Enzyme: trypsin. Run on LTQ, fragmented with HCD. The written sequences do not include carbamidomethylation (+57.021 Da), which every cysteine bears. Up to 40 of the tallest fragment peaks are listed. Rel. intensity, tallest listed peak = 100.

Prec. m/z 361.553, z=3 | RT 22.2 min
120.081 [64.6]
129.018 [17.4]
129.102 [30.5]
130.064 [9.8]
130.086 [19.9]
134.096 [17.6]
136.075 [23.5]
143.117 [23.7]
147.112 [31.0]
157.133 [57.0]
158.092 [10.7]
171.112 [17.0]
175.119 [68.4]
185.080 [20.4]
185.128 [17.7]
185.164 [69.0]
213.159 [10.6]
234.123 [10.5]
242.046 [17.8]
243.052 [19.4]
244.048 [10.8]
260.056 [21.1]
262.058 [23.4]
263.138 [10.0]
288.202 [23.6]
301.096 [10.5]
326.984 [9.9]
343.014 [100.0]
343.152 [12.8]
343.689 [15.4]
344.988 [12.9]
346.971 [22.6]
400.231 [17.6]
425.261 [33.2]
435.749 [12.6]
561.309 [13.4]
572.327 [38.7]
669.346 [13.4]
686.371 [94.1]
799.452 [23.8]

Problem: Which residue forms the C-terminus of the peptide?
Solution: Arginine, i.e. R.

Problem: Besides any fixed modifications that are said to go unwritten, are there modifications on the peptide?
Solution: Nope.

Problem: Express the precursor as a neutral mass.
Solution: 1081.637 Da, which is the difference m/z − 1.00728 multiplied by 3.

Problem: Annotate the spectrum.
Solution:
F immonium	120.081
internal VA-CO	143.117
internal AL-CO	157.133
y1-NH3	158.092
internal VA	171.112
y1	175.119
internal AL	185.128
a2	185.164
b2	213.159
y2	288.202
y5 2+	343.689
y6 2+	400.231
y3	425.261
y7 2+	435.749
y4	572.327
y5-NH3	669.346
y5	686.371
y6	799.452

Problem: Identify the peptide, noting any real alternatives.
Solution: LVALNFHIR
Probability: 99%
Other contenders: none close

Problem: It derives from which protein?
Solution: Alkaline/neutral invertase E, chloroplastic (INVE, Q9FK88), residues 359 to 367; the same sequence is also encoded elsewhere (other genes: 2).

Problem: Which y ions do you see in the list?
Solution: y1, y2, y3, y4, y5, y6 and y7.

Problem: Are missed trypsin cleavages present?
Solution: No.